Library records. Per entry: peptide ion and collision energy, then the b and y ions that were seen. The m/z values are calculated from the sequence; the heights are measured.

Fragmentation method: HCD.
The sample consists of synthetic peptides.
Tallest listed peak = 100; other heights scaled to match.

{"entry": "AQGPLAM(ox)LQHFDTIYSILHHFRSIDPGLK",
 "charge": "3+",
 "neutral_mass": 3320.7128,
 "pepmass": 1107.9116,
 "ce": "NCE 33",
 "peaks": [[414.271,100,"y_4"],[147.113,13,"y_1"],[260.197,10,"y_2"],[317.218,9,"y_3"],[642.382,7,"y_6"],[200.103,7,"b_2"],[532.271,6,"b_10++"],[467.261,5,"b_5"],[354.177,5,"b_4"],[257.124,4,"b_3"]]}

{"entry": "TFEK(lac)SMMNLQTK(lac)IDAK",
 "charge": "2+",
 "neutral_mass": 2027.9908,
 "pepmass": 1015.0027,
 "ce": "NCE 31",
 "peaks": [[333.177,100,"y_3"],[147.113,93,"y_1"],[747.425,79,"y_6"],[1233.651,62,"y_10"],[1102.610,61,"y_9"],[218.150,59,"y_2"],[1451.723,58,"y_12"],[875.483,54,"y_7"],[578.282,48,"b_4"],[646.377,47,"y_5"],[446.261,43,"y_4"],[249.123,41,"b_2"],[378.166,41,"b_3"],[988.567,34,"y_8"],[906.431,24,"b_14++"],[826.423,19,"y_13++"],[665.314,19,"b_5"],[1364.691,18,"y_11"],[1651.839,10,"y_13"],[1041.438,7,"b_8"],[692.318,5,"b_11++"],[617.329,4,"y_10++"]]}

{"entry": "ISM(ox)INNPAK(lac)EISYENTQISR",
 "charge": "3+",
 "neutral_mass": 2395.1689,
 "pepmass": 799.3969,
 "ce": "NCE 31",
 "peaks": [[175.119,100,"y_1"],[1097.522,56,"y_9"],[718.384,56,"y_6"],[1098.534,51,"y_18++"],[847.427,36,"y_7"],[262.151,26,"y_2"],[201.123,25,"b_2"],[1010.490,23,"y_8"],[348.159,20,"b_3"],[689.329,18,"b_6"],[375.235,18,"y_3"],[1210.606,15,"y_10"],[424.217,14,"y_7++"],[857.419,14,"b_8"],[604.341,14,"y_5"],[911.453,14,"y_15++"],[529.271,12,"b_9++"],[549.265,11,"y_9++"],[1339.649,9,"y_11"],[1011.478,7,"b_17++"],[1186.577,7,"b_10"],[359.696,3,"y_6++"],[575.286,3,"b_5"],[593.792,2,"b_10++"],[503.294,2,"y_4"],[775.382,2,"b_13++"],[1057.535,2,"b_9"],[770.386,1,"y_12++"]]}